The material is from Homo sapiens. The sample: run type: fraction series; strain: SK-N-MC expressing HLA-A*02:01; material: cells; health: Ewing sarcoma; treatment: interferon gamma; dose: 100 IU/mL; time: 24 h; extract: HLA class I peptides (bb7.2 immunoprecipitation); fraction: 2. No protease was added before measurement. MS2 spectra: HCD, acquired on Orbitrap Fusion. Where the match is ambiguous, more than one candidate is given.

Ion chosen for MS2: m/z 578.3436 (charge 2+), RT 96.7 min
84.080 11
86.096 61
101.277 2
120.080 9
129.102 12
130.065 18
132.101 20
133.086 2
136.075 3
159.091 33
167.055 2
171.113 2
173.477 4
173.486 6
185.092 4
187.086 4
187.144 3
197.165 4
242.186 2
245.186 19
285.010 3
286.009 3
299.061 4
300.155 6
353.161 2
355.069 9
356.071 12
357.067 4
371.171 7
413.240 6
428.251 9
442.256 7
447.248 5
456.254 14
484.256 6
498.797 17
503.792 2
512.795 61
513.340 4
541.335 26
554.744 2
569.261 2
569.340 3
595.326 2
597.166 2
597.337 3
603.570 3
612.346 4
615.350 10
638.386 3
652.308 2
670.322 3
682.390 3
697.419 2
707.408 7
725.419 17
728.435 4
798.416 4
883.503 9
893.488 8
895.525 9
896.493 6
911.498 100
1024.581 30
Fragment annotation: y1 at 132.10; y2 at 245.19; y5 at 615.35; y6 at 728.44; b2 at 242.19; b4 at 428.25; b5 at 541.34; b6 at 638.39; b7 at 725.42; b8 at 911.50; b8²⁺ at 456.25; b9 at 1024.58; b9²⁺ at 512.80; y5-H2O at 597.34; y8-H2O at 896.49; b7-H2O at 707.41; b8-H2O at 893.49; b8-H2O²⁺ at 447.25; b9-H2O²⁺ at 503.79; a5 at 513.34; a7 at 697.42; a8 at 883.50; prec-H2O²⁺ at 569.34; int. LG at 171.11; int. PS at 185.09; int. LGE at 300.16; int. PSW-H2O at 353.16; int. PSW at 371.17; int. LGEL at 413.24; int. LPSW at 484.26; immonium K-NH3 at 84.08; immonium L/I at 86.10; immonium W at 159.09
First choice: KLGELPSWIL (high)
Mods: none
Chemical formula: C56H90N12O14
Theoretical neutral mass: 1154.6699 Da
Mass error: +2.3 ppm
Share of listed intensity explained: 76%
Organism: Homo sapiens
Precursor neutral mass: 1154.673 Da